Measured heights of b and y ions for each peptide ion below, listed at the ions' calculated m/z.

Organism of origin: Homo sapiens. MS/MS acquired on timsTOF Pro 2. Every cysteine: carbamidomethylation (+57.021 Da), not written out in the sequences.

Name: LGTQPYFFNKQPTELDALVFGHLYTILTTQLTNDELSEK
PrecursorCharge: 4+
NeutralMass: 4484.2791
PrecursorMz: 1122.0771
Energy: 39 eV
moz: [1277.622, 588.791, 660.335, 1211.629, 639.315, 935.432, 524.761, 1082.060, 605.314, 1497.774, 1655.363, 1554.316, 363.187, 1604.839, 720.341, 834.384, 468.219, 1048.516, 400.219, 1060.050, 853.446, 1378.670, 975.983, 1441.232, 476.271, 662.838, 689.838, 1604.838, 276.155, 746.380, 1176.574, 1361.203, 1088.560, 807.404, 1032.526]
rel_int: [100, 99, 88, 88, 86, 81, 72, 67, 63, 63, 62, 60, 54, 53, 52, 52, 46, 38, 37, 37, 35, 32, 30, 30, 28, 28, 28, 25, 16, 15, 15, 15, 14, 12, 12]
ann: ["y11+", "y10++", "b6+", "y21++", "y11++", "y8+", "y9++", "b19++", "y5+", "b26++", "b29++", "b27++", "y3+", "b28++", "y6+", "y7+", "y8++", "y9+", "b4+", "y18++", "y15++", "y12+", "b17++", "b25++", "y4+", "b11++", "y12++", "y14+", "y2+", "y13++", "y10+", "y24++", "y19++", "b7+", "b18++"]

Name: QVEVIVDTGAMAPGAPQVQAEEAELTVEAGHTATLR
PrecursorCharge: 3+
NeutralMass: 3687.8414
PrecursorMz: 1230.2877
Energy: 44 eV
moz: [569.329, 1238.127, 1339.166, 1012.531, 668.398, 1403.195, 1511.233, 1125.572, 1273.646, 1214.609, 1453.719]
rel_int: [100, 63, 62, 43, 40, 35, 32, 31, 23, 15, 14]
ann: ["b5+", "y24++", "y26++", "b10+", "b6+", "y28++", "y30++", "y21++", "y25++", "b12+", "y29++"]

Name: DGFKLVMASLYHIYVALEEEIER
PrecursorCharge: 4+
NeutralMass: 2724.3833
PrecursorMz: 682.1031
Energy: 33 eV
moz: [804.373, 546.288, 561.303, 869.455, 681.847, 819.921, 904.974, 917.457, 1090.558, 1225.629, 304.162, 660.372, 675.331]
rel_int: [100, 72, 57, 49, 46, 40, 35, 32, 29, 28, 17, 15, 15]
ann: ["y6+", "y4+", "b5+", "b15++", "b12++", "b14++", "b16++", "y7+", "b19++", "b11+", "y2+", "b6+", "y5+"]